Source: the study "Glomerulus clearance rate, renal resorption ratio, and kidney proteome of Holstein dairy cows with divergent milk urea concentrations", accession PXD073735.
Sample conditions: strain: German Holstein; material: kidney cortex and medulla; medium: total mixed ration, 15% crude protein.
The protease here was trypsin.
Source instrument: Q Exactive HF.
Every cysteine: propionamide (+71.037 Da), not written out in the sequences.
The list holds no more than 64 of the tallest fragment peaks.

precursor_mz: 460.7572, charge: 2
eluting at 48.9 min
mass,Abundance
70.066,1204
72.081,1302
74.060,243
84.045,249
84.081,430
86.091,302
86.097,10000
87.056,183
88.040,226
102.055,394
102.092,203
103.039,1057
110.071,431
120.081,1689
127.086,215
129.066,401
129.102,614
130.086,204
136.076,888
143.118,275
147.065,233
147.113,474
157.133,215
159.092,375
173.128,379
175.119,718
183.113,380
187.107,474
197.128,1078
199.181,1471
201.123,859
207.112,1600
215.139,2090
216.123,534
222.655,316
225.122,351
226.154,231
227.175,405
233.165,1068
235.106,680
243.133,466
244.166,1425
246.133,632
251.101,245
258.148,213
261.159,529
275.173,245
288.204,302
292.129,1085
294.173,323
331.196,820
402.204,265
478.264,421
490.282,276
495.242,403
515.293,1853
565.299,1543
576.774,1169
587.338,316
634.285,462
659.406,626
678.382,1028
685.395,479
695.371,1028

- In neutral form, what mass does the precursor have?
  919.500 Da = 2 × (m/z − 1.00728).

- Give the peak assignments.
  y1+ +K	147.113
y2+ +P	244.166
y3+ +S	331.196
y4+ +F	478.264
y5+ +S	565.299
y6+ +L	678.382
b2+ +EI	243.133
y1-H2O+	129.102
y1-NH3+	130.086
y2-H2O+	226.154
b2-H2O+	225.122
a1+	102.055
a2+	215.139
int. LS-CO	173.128
int. LS-H2O	183.113
int. IL-CO	199.181
int. LS	201.123
int. SF-CO	207.112
int. IL	227.175
int. SF	235.106
P immonium	70.066
E-H2O immonium	84.045
K-NH3 immonium	84.081
L/I immonium	86.097
F immonium	120.081

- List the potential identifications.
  {"EILSFSPK": 0.99}